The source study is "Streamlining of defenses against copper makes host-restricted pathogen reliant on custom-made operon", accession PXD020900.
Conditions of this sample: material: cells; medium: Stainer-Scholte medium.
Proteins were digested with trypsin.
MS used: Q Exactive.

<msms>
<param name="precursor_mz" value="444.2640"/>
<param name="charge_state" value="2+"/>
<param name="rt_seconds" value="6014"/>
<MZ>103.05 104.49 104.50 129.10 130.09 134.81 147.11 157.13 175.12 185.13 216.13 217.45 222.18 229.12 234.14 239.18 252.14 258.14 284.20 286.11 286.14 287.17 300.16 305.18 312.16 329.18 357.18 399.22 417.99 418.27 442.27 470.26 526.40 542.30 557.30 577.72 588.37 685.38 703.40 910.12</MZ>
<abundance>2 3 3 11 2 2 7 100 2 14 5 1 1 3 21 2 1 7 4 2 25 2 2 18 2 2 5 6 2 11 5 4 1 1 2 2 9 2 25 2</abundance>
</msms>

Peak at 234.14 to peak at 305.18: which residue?
Gap 71.04: alanine (A), residue mass 71.04.

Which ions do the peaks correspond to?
[(147.11, "y1+"), (234.14, "y2+"), (305.18, "y3+"), (418.27, "y4+"), (588.37, "y6+"), (703.40, "y7+"), (185.13, "b2+"), (300.16, "b3+"), (357.18, "b4+"), (470.26, "b5+"), (129.10, "y1-H2O+"), (130.09, "y1-NH3+"), (216.13, "y2-H2O+"), (287.17, "y3-H2O+"), (685.38, "y7-H2O+"), (157.13, "a2+"), (329.18, "a4+"), (442.27, "a5+"), (229.12, "int. ID"), (284.20, "int. GIL"), (286.14, "int. IDG"), (399.22, "int. IDGI")]

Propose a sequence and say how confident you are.
AIDGILASK (firm)

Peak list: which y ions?
y1, y2, y3, y4, y6 and y7.